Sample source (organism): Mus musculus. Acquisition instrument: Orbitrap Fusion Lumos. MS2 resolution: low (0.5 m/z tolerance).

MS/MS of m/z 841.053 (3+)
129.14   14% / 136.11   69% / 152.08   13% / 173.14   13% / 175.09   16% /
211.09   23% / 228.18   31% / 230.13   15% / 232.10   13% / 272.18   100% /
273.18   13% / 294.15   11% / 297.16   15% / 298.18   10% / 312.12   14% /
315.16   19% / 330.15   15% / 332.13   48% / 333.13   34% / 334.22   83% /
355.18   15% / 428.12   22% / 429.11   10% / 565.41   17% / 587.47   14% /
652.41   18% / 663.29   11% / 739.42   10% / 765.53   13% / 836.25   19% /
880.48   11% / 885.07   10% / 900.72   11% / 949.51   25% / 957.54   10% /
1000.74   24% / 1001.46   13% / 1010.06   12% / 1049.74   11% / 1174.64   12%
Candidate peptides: unidentified